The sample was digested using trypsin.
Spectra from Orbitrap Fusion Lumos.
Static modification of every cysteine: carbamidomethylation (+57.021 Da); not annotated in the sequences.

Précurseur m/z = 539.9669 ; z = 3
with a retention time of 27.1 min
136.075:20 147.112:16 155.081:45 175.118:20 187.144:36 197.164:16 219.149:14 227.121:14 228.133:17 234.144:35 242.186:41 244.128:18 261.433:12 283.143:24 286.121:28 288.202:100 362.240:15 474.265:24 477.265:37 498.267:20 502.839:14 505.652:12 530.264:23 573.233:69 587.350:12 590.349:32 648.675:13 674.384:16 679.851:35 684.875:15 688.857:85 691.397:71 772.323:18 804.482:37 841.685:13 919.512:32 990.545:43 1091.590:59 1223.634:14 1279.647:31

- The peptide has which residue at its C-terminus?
  Lysine [K].

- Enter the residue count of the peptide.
  A total of 15 residues.

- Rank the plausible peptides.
  LKPGMTADITIDKSK
Conf.: almost certain, 99%

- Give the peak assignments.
  147.112 y_1, 155.081 int(PG), 234.144 y_2, 242.186 b_2, 244.128 int(DK), 286.121 int(PGM), 362.240 y_3, 477.265 y_4, 573.233 int(PGMTAD), 590.349 y_5, 679.851 y_13-H2O^2+, 688.857 y_13^2+, 691.397 y_6, 804.482 y_7, 919.512 y_8, 990.545 y_9, 1091.590 y_10, 1279.647 y_12

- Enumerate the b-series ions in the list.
  b2.